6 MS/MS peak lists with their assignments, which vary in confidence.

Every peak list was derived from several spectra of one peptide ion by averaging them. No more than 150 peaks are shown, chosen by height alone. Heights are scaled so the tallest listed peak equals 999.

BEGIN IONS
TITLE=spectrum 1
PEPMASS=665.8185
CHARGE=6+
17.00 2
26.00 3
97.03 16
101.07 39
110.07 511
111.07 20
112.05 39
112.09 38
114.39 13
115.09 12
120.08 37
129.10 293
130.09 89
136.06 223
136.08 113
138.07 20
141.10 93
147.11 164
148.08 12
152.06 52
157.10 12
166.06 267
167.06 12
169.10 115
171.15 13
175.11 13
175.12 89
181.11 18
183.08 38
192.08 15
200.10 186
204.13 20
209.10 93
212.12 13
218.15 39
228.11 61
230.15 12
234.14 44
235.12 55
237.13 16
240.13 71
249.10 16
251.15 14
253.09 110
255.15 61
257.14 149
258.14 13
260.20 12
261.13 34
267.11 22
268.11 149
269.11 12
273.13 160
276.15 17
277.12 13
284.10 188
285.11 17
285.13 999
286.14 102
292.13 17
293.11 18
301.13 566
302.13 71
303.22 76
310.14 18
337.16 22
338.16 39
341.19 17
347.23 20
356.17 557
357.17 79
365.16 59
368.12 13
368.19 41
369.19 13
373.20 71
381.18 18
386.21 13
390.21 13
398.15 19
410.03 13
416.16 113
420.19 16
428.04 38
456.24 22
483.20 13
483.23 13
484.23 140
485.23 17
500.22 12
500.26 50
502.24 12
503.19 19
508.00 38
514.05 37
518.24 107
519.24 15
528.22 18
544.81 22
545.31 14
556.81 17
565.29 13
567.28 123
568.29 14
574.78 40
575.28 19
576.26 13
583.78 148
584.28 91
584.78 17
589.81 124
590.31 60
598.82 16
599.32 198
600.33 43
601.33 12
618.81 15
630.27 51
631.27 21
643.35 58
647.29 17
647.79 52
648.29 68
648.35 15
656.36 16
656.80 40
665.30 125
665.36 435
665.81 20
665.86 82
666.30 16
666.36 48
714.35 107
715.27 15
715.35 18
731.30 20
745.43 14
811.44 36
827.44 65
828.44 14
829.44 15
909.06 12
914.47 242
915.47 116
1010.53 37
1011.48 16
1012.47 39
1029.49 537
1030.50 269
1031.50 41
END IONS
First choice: FHAFRRDSHPMAVM[Oxidation]C[Carbamidomethyl]GITGALAAFYHDSLDVNNPR (45%); else FHAFRRDSHPM[Oxidation]AVMC[Carbamidomethyl]GITGALAAFYHDSLDVNNPR (40%)
Protein match: Citrate synthase (gltA, P0ABH7) | Taxon: Escherichia coli
Interpreted peaks (top candidate): H immonium at 110.07 | H immonium isotope at 111.07 | R-NH3 immonium at 112.09 | F immonium at 120.08 | Y immonium at 136.08 | y1 at 175.12 | int(HA-CO) at 181.11 | int(HA) at 209.10 | int(HP) at 235.12 | int(HD) at 253.09 | y2-NH3 at 255.15 | a2 at 257.14 | a2 isotope at 258.14 | int(YH-CO) at 273.13 | b2 at 285.13 | b2 isotope at 286.14 | int(YH) at 301.13 | int(YH) isotope at 302.13 | b3-H2O at 338.16 | b3 at 356.17 | b3 isotope at 357.17 | y3-NH3 at 369.19 | y3 at 386.21 | int(YHD) at 416.16 | y4-NH3 at 483.23 | y4 at 500.26 | int(YHDS) at 503.19 | int(AFYH) at 519.24 | y10-H2O++ at 574.78 | y10-H2O++ isotope at 575.28 | y10++ at 583.78 | y10++ isotope at 584.28 | y10++ 2nd isotope at 584.78 | y5 at 599.32 | y5 isotope at 600.33 | y5 2nd isotope at 601.33 | y11-NH3++ at 656.80 | parent^6 at 665.81 | y6 at 714.35 | y6 isotope at 715.35 | y7 at 827.44 | y7 isotope at 828.44 | y7 2nd isotope at 829.44 | y8 at 914.47 | y8 isotope at 915.47 | y9-H2O at 1011.48 | y9-NH3 at 1012.47 | y9 at 1029.49 | y9 isotope at 1030.50 | y9 2nd isotope at 1031.50

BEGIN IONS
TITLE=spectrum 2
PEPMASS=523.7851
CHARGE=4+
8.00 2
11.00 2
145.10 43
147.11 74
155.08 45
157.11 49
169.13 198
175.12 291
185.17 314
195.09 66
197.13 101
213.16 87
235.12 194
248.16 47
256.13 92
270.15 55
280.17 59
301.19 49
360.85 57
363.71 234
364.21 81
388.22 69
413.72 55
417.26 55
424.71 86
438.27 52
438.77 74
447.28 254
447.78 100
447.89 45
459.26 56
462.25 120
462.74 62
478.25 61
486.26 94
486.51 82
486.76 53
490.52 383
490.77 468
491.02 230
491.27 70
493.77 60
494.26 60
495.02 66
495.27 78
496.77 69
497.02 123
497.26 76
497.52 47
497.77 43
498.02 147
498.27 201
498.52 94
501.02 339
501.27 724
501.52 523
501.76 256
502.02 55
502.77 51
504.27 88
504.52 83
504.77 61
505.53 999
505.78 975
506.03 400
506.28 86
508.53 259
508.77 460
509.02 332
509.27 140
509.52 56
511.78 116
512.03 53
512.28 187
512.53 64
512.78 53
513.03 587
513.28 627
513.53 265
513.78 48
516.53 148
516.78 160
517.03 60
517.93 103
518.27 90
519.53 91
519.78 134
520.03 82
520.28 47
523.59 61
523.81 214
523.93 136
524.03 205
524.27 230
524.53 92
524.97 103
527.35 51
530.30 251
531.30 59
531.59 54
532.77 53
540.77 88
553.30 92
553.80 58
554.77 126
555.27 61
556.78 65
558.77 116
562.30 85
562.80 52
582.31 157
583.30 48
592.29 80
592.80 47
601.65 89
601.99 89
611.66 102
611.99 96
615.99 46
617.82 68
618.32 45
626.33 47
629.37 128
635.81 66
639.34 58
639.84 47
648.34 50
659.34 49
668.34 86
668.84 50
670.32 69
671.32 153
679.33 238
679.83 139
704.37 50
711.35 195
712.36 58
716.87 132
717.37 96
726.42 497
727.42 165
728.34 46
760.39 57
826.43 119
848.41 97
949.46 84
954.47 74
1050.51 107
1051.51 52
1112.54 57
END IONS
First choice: GHAKPYTAPVTATAPVAASGPK (99%)
Interpreted peaks: y1 at 147.11 | b2 at 195.09 | y3 at 301.19 | y8++ at 363.71 | y8++ isotope at 364.21 | y4 at 388.22 | b8++ at 413.72 | y5 at 459.26 | b9++ at 462.25 | b9++ isotope at 462.74 | b10++ at 511.78 | parent-NH3++++ at 519.53 | parent-NH3++++ isotope at 519.78 | parent-NH3++++ 2nd isotope at 520.03 | parent-NH3++++ 3rd isotope at 520.28 | y6 at 530.30 | y6 isotope at 531.30 | b11-H2O++ at 553.30 | b11-H2O++ isotope at 553.80 | b11++ at 562.30 | b11++ isotope at 562.80 | y7 at 629.37 | b13-H2O++ at 639.34 | b13-H2O++ isotope at 639.84 | b13++ at 648.34 | y8 at 726.42 | y8 isotope at 727.42 | b8 at 826.43

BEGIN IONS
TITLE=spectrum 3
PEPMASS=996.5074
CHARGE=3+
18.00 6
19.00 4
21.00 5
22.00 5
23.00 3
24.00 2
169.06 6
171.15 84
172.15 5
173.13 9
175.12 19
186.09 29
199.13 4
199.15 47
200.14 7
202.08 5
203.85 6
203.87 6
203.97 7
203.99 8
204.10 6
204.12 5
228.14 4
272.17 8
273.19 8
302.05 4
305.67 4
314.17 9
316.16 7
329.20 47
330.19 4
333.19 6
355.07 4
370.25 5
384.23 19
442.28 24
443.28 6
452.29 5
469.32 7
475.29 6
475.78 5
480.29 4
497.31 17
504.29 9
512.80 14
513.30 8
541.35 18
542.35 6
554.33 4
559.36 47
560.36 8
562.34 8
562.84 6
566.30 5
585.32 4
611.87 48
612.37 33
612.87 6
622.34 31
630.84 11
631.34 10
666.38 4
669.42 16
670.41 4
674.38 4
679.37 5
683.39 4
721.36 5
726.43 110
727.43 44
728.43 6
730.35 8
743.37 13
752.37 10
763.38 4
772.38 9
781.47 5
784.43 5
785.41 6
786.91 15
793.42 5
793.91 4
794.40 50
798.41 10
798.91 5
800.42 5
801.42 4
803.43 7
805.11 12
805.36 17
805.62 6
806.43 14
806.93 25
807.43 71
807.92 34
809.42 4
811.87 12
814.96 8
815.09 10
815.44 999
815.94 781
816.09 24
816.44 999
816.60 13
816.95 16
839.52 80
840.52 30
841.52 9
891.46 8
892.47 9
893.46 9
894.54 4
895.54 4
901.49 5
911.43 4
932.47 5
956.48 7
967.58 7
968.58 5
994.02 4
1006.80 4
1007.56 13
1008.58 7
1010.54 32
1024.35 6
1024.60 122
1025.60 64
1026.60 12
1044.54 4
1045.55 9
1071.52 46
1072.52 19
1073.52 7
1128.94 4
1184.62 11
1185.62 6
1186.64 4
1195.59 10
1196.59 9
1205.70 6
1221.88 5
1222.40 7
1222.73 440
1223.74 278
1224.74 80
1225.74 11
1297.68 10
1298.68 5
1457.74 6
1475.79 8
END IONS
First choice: GEM[Oxidation]NFDVVIASPDAM[Oxidation]RVVGQLGQVLGPR (90%)
Protein match: Large ribosomal subunit protein uL1 (rplA, P0A7L0) | Taxon: Escherichia coli
Interpreted peaks: b2-H2O at 169.06 | y1 at 175.12 | y2 at 272.17 | int(DVV) at 314.17 | y3 at 329.20 | y3 isotope at 330.19 | int(VVGQ) at 384.23 | y4 at 442.28 | y4 isotope at 443.28 | y10-NH3++ at 504.29 | y10++ at 512.80 | y10++ isotope at 513.30 | y5 at 541.35 | y5 isotope at 542.35 | y11++ at 562.34 | y11++ isotope at 562.84 | y12++ at 611.87 | y12++ isotope at 612.37 | y12++ 2nd isotope at 612.87 | y7 at 726.43 | y7 isotope at 727.43 | y8 at 839.52 | y8 isotope at 840.52 | y8 2nd isotope at 841.52 | y9 at 967.58 | y9 isotope at 968.58 | y10-NH3 at 1007.56 | y10-NH3 isotope at 1008.58 | y10 at 1024.60 | y10 isotope at 1025.60 | y10 2nd isotope at 1026.60 | y12-NH3 at 1205.70 | y12 at 1222.73 | y12 isotope at 1223.74 | y12 2nd isotope at 1224.74 | y12 3rd isotope at 1225.74

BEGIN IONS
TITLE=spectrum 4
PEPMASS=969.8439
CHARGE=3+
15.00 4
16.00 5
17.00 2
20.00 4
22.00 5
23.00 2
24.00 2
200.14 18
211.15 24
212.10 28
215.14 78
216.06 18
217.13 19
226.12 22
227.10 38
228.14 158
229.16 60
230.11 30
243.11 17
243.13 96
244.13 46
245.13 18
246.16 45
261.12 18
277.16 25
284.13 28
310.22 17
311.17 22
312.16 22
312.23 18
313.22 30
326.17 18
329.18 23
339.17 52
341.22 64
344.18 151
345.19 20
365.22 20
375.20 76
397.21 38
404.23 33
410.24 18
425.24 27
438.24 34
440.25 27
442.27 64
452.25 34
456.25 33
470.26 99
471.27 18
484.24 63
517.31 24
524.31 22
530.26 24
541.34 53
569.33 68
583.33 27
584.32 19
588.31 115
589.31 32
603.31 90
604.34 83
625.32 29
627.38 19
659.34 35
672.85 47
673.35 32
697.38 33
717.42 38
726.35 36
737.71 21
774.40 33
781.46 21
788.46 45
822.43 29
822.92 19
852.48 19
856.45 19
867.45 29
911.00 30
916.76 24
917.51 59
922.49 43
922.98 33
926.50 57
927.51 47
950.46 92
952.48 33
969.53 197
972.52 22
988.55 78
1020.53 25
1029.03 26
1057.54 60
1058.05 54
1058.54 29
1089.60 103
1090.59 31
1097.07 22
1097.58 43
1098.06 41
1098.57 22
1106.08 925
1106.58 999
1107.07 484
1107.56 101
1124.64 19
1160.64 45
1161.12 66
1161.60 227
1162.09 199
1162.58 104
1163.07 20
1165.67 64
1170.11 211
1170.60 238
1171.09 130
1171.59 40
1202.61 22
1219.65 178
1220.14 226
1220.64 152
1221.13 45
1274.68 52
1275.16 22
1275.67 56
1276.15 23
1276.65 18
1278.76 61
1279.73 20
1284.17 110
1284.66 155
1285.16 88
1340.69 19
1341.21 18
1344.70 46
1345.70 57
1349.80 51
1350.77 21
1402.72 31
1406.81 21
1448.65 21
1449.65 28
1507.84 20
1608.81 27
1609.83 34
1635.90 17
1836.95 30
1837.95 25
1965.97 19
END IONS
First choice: GGILEVQPGNVTVLADTAIRGQDLDEAR (99%)
Protein match: ATP synthase epsilon chain (atpC, P0A6E6) | Taxon: Escherichia coli
Interpreted peaks: a3 at 200.14 | int(LE-CO) at 215.14 | int(QP) at 226.12 | b3 at 228.14 | int(LE) at 243.13 | y2 at 246.16 | a4 at 313.22 | b4 at 341.22 | y3 at 375.20 | a5 at 442.27 | b5-H2O at 452.25 | b5 at 470.26 | b5 isotope at 471.27 | y9++ at 530.26 | a6 at 541.34 | b6 at 569.33 | y5 at 603.31 | y12++ at 672.85 | y12++ isotope at 673.35 | b7 at 697.38 | y15++ at 822.43 | y15++ isotope at 822.92 | y17++ at 922.49 | y17++ isotope at 922.98 | y19-NH3++ at 1020.53 | y19++ at 1029.03 | y20++ at 1057.54 | y20++ isotope at 1058.05 | y20++ 2nd isotope at 1058.54 | y21-H2O++ at 1097.07 | y21-NH3++ at 1097.58 | y21++ at 1106.08 | y21++ isotope at 1106.58 | y21++ 2nd isotope at 1107.07 | y21++ 3rd isotope at 1107.56 | y22-H2O++ at 1161.12 | y22-NH3++ at 1161.60 | y22-NH3++ isotope at 1162.09 | y22-NH3++ 2nd isotope at 1162.58 | y22-NH3++ 3rd isotope at 1163.07 | y22++ at 1170.11 | y22++ isotope at 1170.60 | y22++ 2nd isotope at 1171.09 | y22++ 3rd isotope at 1171.59 | y23++ at 1219.65 | y23++ isotope at 1220.14 | y23++ 2nd isotope at 1220.64 | y23++ 3rd isotope at 1221.13 | y24-H2O++ at 1275.16 | y24-NH3++ at 1275.67 | y24-NH3++ isotope at 1276.15 | y24-NH3++ 2nd isotope at 1276.65 | y24++ at 1284.17 | y24++ isotope at 1284.66 | y24++ 2nd isotope at 1285.16 | y25++ at 1340.69 | y25++ isotope at 1341.21 | y12 at 1344.70 | y12 isotope at 1345.70

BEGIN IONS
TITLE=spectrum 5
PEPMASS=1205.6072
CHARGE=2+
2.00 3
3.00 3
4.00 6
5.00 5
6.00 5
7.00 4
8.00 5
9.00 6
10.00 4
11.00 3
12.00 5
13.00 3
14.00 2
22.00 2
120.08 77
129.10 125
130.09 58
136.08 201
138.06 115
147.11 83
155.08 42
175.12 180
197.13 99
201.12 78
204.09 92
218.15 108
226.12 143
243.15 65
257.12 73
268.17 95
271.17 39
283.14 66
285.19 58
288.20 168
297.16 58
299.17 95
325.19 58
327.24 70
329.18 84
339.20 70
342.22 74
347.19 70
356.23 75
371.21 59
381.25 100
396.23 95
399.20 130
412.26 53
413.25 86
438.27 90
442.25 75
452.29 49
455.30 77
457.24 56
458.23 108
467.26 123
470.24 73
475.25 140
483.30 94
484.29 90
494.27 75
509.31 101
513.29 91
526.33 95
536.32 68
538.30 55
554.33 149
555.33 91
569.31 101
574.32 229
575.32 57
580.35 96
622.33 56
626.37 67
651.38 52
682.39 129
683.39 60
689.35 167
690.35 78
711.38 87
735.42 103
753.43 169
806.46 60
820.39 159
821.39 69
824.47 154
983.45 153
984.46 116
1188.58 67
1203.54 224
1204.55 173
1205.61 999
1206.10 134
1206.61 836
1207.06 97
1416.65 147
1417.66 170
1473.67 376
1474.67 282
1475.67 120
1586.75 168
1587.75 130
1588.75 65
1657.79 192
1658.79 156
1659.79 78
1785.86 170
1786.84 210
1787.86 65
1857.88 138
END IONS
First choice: GALIGAAAGAALGGGVGYYMDVQEAK (98%)
Protein match: Probable lipoprotein YiaD (yiaD, P37665) | Taxon: Escherichia coli
Interpreted peaks: y1-H2O at 129.10 | y1-NH3 at 130.09 | Y immonium at 136.08 | y1 at 147.11 | y2-NH3 at 201.12 | y2 at 218.15 | int(ALGG) at 299.17 | y3-H2O at 329.18 | y3 at 347.19 | b5 at 412.26 | a6 at 455.30 | y4-H2O at 457.24 | y4-NH3 at 458.23 | y4 at 475.25 | b6 at 483.30 | a7 at 526.33 | b7-H2O at 536.32 | b7 at 554.33 | b7 isotope at 555.33 | y5 at 574.32 | y5 isotope at 575.32 | b9 at 682.39 | b9 isotope at 683.39 | y6 at 689.35 | y6 isotope at 690.35 | b10-H2O at 735.42 | b10 at 753.43 | b11-H2O at 806.46 | y7 at 820.39 | y7 isotope at 821.39 | b11 at 824.47 | y8 at 983.45 | y8 isotope at 984.46 | y10 at 1203.54 | y10 isotope at 1204.55 | parent++ at 1205.61 | parent++ isotope at 1206.10 | y13 at 1416.65 | y13 isotope at 1417.66 | y14 at 1473.67 | y14 isotope at 1474.67 | y14 2nd isotope at 1475.67 | y15 at 1586.75 | y15 isotope at 1587.75 | y15 2nd isotope at 1588.75 | y16 at 1657.79 | y16 isotope at 1658.79 | y16 2nd isotope at 1659.79 | y18 at 1785.86 | y18 isotope at 1786.84 | y18 2nd isotope at 1787.86

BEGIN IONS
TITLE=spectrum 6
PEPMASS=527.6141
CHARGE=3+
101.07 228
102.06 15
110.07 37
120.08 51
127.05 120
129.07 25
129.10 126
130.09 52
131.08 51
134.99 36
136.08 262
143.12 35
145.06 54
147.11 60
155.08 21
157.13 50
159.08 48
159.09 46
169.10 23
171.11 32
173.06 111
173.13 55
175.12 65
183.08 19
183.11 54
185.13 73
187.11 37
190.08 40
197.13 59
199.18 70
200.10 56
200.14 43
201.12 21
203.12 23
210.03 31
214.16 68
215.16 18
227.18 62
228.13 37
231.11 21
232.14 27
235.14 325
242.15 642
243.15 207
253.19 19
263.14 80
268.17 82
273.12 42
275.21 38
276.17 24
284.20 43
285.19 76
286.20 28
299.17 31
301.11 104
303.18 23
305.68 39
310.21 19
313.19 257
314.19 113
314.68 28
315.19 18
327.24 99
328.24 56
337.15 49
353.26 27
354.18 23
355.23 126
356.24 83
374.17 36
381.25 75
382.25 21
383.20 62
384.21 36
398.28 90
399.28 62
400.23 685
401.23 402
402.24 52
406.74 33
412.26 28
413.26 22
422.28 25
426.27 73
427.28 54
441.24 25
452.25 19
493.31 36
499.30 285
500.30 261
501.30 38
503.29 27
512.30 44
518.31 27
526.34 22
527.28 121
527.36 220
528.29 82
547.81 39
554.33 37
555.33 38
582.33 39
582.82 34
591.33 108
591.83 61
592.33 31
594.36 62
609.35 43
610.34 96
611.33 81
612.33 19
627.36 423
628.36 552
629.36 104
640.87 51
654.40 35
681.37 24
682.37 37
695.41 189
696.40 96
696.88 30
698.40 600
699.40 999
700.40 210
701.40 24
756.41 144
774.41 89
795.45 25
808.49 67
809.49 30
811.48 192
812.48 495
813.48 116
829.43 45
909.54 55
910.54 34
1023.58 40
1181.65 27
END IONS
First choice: GDQVSANTLTTAFKK (90%)
Interpreted peaks: Q immonium at 101.07 | F immonium at 120.08 | y1-H2O at 129.10 | y1-NH3 at 130.09 | a2 at 145.06 | y1 at 147.11 | b2 at 173.06 | a3 at 273.12 | y2 at 275.21 | b3 at 301.11 | y3 at 422.28 | y4 at 493.31 | y9-H2O++ at 503.29 | y9++ at 512.30 | y10++ at 547.81 | y11-H2O++ at 582.33 | y11-NH3++ at 582.82 | y11++ at 591.33 | y11++ isotope at 591.83 | y11++ 2nd isotope at 592.33 | y5 at 594.36 | y12++ at 640.87 | y6 at 695.41 | y7 at 808.49 | y7 isotope at 809.49 | y8 at 909.54 | y8 isotope at 910.54 | y9 at 1023.58 | y11 at 1181.65

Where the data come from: The sample comes from Escherichia coli. The method of fragmentation was HCD.